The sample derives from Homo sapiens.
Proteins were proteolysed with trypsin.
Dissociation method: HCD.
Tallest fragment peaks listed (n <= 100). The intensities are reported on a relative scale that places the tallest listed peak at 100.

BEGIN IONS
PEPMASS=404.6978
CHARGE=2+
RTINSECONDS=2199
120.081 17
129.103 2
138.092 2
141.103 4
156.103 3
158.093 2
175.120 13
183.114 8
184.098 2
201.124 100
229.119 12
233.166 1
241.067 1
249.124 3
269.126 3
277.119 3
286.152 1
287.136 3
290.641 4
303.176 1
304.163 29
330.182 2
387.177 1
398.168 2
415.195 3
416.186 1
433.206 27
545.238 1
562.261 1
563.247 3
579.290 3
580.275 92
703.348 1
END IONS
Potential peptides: {"DLFEQ(+0.98)R": "95%"}
Modifications: deamidation on Q5; Molecular formula: C35H53N9O13; Matched intensity: 89%; Order not shown by the fragments: D1-L2
Peak annotations: 175.120 y1, 304.163 y2, 433.206 y3, 580.275 y4, 290.641 y4^2, 229.119 b2, 158.093 y1-17, 286.152 y2-18, 287.136 y2-17, 415.195 y3-18, 562.261 y4-18, 563.247 y4-17, 201.124 a2, 249.124 int. FE-28, 277.119 int. FE, 120.081 F immonium